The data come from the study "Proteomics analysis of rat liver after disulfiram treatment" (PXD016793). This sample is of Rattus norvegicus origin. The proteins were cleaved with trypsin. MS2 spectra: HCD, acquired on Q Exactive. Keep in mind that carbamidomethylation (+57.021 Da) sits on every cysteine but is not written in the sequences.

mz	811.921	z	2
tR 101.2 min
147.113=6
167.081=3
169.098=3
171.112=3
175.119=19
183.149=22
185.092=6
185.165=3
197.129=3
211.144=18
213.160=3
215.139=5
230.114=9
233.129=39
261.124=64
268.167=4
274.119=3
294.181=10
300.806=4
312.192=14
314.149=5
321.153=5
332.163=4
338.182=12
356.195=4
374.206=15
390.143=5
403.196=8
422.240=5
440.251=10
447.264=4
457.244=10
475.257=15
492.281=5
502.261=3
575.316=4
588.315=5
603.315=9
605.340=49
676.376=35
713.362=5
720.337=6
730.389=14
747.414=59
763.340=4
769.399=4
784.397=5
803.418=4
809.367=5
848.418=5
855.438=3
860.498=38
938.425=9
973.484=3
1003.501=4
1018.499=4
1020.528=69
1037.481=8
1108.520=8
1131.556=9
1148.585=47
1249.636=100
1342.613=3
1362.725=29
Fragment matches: 169.098 -> int AP, 171.112 -> int AV, 175.119 -> y1, 183.149 -> int PI-CO, 197.129 -> int IT-H2O, 211.144 -> int PI, 215.139 -> int IT, 230.114 -> int TQ, 233.129 -> a2, 261.124 -> b2, 268.167 -> int PAV, 274.119 -> int CL, 294.181 -> int PIT-H2O, 312.192 -> int PIT, 321.153 -> y2-NH3, 338.182 -> y2, 356.195 -> b3-H2O, 374.206 -> b3, 390.143 -> int TQC, 422.240 -> y8-NH3 2+, 440.251 -> int PITQ, 457.244 -> b4-H2O, 475.257 -> b4, 575.316 -> a5, 588.315 -> y5-NH3, 603.315 -> b5, 605.340 -> y5, 676.376 -> y6, 713.362 -> int PITQCL, 730.389 -> y13 2+, 747.414 -> y7, 763.340 -> b6, 860.498 -> y8, 1003.501 -> y9-NH3, 1018.499 -> b9, 1020.528 -> y9, 1131.556 -> y10-NH3, 1148.585 -> y10, 1249.636 -> y11, 1362.725 -> y12
Matches:
1. YPITQCLAAPAVYR (confidence 0.99)
Modified residues: only the fixed ones; Backbone bonds with an ion: 11 of 13